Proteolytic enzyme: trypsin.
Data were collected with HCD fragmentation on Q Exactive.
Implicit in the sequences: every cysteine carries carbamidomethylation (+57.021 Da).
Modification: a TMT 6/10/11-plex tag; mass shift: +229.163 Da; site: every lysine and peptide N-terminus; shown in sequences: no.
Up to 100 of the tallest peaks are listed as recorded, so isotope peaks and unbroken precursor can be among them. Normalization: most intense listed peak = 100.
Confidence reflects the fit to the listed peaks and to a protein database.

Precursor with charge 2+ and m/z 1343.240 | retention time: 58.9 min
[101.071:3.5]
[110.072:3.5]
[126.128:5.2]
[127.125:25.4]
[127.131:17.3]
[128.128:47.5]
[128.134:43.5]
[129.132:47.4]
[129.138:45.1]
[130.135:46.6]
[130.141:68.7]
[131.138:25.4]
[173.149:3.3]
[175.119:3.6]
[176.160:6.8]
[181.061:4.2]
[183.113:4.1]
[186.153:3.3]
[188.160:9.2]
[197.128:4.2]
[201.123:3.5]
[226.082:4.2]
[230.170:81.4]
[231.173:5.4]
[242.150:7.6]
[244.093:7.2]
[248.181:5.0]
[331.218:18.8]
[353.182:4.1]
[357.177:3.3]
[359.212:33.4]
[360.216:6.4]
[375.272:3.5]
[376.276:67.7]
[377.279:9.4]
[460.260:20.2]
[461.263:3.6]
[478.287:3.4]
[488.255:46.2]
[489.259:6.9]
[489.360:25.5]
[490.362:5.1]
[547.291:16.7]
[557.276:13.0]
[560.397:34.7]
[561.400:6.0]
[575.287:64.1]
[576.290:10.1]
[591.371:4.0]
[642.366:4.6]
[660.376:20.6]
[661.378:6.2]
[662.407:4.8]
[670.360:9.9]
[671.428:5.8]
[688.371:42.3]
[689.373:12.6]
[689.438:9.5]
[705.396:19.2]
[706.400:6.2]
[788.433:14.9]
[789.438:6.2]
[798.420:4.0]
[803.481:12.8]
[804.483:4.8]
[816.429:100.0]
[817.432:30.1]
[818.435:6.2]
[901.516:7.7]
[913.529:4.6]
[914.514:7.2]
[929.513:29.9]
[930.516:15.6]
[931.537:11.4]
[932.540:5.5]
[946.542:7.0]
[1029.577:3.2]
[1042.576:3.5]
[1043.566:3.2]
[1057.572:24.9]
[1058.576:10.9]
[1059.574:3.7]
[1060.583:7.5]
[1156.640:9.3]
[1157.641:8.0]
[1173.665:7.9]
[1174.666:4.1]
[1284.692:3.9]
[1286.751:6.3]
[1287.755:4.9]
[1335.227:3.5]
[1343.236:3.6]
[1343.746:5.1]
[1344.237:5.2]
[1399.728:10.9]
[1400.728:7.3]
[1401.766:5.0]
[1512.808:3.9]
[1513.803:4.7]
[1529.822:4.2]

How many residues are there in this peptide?
19 amino acid residues.

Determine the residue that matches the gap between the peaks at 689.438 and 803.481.
The interval measures 114.043 and matches asparagine (N), residue mass 114.043.

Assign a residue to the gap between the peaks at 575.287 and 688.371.
The residue matching the gap of 113.084 is leucine or isoleucine (L/I), residue mass 113.084.

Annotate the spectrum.
101.071: immonium Q, 126.128: reporter, 127.125: reporter, 127.131: reporter, 128.128: reporter, 128.134: reporter, 129.132: reporter, 129.138: reporter, 130.135: reporter, 130.141: reporter, 131.138: reporter, 183.113: int. SL-H2O, 201.123: int. SL, 230.170: tag ion, 231.173: tag ion isotope, 242.150: int. LQ, 244.093: int. QD, 331.218: a1, 357.177: int. QDI, 359.212: b1, 360.216: b1 isotope, 376.276: y1, 377.279: y1 isotope, 460.260: a2, 461.263: a2 isotope, 488.255: b2, 489.259: b2 isotope, 489.360: y2, 490.362: y2 isotope, 547.291: a3, 557.276: b3-H2O, 560.397: y3, 561.400: y3 isotope, 575.287: b3, 576.290: b3 isotope, 660.376: a4, 661.378: a4 isotope, 670.360: b4-H2O, 671.428: y4-H2O, 688.371: b4, 689.373: b4 isotope, 689.438: y4, 788.433: a5, 789.438: a5 isotope, 798.420: b5-H2O, 803.481: y5, 804.483: y5 isotope, 816.429: b5, 817.432: b5 isotope, 818.435: b5 2nd isotope, 901.516: a6, 913.529: y6-H2O, 914.514: y6-NH3, 929.513: b6, 930.516: b6 isotope, 931.537: y6, 932.540: y6 isotope, 1029.577: a7, 1042.576: y7-H2O, 1043.566: y7-NH3, 1057.572: b7, 1058.576: b7 isotope, 1059.574: b7 2nd isotope, 1060.583: y7, 1156.640: b8, 1157.641: b8 isotope, 1173.665: y8, 1174.666: y8 isotope, 1284.692: b9, 1286.751: y9, 1287.755: y9 isotope, 1343.236: parent++, 1343.746: parent++ isotope, 1344.237: parent++ 2nd isotope, 1399.728: b10, 1400.728: b10 isotope, 1401.766: y10, 1512.808: b11, 1513.803: b11 isotope

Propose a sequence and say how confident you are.
EESLQIQVQDILEQNEALK, probability 0.99

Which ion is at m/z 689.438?
m/z 689.438 is due to y4, that is, the last 4 residues (EALK), charge 1+.